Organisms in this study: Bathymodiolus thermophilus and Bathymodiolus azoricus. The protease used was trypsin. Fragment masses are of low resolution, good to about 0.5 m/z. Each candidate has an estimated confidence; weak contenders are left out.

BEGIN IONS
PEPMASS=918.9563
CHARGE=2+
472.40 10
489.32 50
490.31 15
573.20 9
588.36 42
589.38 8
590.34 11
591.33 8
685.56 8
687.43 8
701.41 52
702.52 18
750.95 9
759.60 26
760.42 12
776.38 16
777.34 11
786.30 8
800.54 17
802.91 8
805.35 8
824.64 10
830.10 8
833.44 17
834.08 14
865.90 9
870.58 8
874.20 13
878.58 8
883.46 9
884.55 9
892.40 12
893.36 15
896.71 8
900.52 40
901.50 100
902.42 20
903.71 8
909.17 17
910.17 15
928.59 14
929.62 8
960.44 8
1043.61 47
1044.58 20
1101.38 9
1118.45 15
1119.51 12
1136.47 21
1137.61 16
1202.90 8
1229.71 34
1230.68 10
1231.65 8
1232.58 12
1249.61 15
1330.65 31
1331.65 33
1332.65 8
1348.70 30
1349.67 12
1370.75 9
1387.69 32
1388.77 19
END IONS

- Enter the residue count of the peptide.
  A total of 16 residues.

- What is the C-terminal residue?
  R = arginine.

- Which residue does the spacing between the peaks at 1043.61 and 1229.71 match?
  They sit 186.10 apart, and that matches tryptophan (W) (residue mass 186.08).

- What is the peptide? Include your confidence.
  GNFMGTWDQVLVNSLR
Chance of being right: 0.99
Next best: none close

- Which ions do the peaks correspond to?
  y6 701.41, y4 489.32, y9 1043.61, y5 588.36, y10 1229.71, b12-NH3 1331.65, y12 1387.69, y11 1330.65, b12 1348.70, b10 1136.47, y9 isotope 1044.58, y12 isotope 1388.77, y6 isotope 702.52, y7 800.54, y14^2 833.44, b7-H2O 776.38, b10 isotope 1137.61, b10-H2O 1118.45, y4 isotope 490.31, b11 1249.61, y8 928.59, b8-NH3 892.40, b11-NH3 1232.58, b12 isotope 1349.67, b6-H2O 590.34, y10 isotope 1230.68, y12-NH3 1370.75, b12-NH3 isotope 1332.65, y5 isotope 589.38, y8 isotope 929.62, y12-H2O^2 685.56

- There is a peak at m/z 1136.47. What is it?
  mz=1136.47; ion=b10; description=the first 10 residues (GNFMGTWDQV), charge 1+

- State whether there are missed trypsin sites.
  It has none.

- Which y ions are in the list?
  y4, y5, y6, y7, y8, y9, y10, y11, y12 and y14.